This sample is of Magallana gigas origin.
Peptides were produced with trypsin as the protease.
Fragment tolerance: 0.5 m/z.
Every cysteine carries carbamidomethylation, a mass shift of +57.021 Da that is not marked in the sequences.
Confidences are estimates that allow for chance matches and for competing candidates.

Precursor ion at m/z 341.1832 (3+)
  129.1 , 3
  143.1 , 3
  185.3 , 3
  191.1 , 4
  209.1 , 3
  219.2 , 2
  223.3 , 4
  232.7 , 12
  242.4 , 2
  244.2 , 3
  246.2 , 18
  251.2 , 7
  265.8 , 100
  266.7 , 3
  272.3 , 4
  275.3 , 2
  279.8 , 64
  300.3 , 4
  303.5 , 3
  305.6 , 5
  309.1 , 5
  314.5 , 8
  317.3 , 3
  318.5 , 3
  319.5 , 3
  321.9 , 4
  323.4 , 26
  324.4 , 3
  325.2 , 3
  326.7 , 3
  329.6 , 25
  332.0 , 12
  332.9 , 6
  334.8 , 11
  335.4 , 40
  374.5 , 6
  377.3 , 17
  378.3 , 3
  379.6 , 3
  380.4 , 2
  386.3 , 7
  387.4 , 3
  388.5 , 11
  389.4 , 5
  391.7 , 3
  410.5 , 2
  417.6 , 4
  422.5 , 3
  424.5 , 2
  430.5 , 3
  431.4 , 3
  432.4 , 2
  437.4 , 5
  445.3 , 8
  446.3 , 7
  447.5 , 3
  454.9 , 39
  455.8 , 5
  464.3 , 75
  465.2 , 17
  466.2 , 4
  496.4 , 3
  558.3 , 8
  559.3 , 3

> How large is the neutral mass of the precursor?
Neutral mass: 1020.528 Da; formula: (m/z − 1.00728) × 3.

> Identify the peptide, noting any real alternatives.
LHHGISMAR [almost certain, 99%]

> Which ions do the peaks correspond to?
246.2 = y_2+; 377.3 = y_3+; 464.3 = y_4+; 232.7 = y_4++; 454.9 = y_8++; 251.2 = b_2+; 445.3 = b_4+; 558.3 = b_5+; 279.8 = b_5++; 323.4 = b_6++; 314.5 = b_6-H2O++; 335.4 = prec-H2O+++; 378.3 = y_3+ M+1; 465.2 = y_4+ M+1